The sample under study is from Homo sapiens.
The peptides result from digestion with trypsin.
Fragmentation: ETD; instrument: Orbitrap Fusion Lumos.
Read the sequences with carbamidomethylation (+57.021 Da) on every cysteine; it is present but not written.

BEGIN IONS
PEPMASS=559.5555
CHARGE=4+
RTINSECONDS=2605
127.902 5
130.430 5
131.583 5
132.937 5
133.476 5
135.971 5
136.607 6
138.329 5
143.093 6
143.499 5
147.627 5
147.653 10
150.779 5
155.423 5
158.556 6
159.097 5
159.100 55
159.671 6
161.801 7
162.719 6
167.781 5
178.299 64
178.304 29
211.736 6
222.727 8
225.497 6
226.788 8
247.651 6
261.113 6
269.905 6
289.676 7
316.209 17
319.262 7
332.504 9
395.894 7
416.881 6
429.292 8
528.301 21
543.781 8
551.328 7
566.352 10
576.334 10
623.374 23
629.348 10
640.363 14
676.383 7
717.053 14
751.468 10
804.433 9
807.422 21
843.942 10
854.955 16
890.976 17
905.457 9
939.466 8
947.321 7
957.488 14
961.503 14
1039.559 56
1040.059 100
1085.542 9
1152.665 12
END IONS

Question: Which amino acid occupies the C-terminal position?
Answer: Arginine, written R.

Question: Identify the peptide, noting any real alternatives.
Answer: {"AARLHGKTLEGQAQETAVAQR": 0.99}

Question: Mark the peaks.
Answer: 159.100: z_1, 528.301: z_5, 629.348: z_6, 957.488: z_9, 1085.542: z_10, 807.422: z_15^2+, 316.209: c_3, 429.292: c_4, 566.352: c_5, 623.374: c_6, 751.468: c_7, 576.334: c_11^2+, 640.363: c_12^2+, 804.433: c_15^2+, 854.955: c_16^2+, 1039.559: c_20^2+, 1040.059: c_20^2+ iso1

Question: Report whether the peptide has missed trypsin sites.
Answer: Uncut after R3 and K7; total 2.

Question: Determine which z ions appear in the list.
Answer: z1, z5, z6, z9, z10 and z15.